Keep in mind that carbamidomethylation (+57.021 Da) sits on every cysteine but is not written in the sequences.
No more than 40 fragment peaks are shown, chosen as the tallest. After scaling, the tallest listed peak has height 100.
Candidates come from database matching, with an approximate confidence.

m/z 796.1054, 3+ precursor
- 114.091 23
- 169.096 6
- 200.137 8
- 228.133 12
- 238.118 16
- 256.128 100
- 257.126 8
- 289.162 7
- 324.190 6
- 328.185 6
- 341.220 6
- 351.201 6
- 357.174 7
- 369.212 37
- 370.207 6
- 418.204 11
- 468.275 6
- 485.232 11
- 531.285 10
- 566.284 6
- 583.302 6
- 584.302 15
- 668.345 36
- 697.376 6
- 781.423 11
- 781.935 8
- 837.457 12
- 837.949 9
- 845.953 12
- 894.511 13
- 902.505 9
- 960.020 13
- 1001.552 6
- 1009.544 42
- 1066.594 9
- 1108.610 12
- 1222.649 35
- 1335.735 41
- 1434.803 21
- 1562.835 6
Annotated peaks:
a(1) 114.091
a(2) 228.133
b(2)-H2O 238.118
b(2) 256.128
y(2) 289.162
IVD internal 328.185
a(3) 341.220
b(3)-H2O 351.201
DLQ internal 357.174
b(3) 369.212
LQQ internal 370.207
y(3) 418.204
b(4) 468.275
DLQQ internal 485.232
y(4) 531.285
b(5)-NH3 566.284
b(5) 583.302
y(5) 668.345
y(6) 781.423
y(13)²⁺ 781.935
y(14)-NH3²⁺ 837.457
y(14)²⁺ 845.953
y(7) 894.511
y(15)²⁺ 902.505
y(16)²⁺ 960.020
y(8) 1009.544
y(9) 1108.610
y(10) 1222.649
y(11) 1335.735
y(12) 1434.803
Candidate: [Acetyl]-VNIVDLQQVINVDLIHIENR
Confidence in the match: 0.99
Formula: C105H176N30O33
Error: -3.0 ppm
Intensity explained: 87%
Bonds covered: 17 of 19
Protein's organism: Homo sapiens
Observed mass: 2385.294 Da

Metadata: Sample origin: Homo sapiens. Peptides were generated by digestion with trypsin. The fragments were produced by HCD.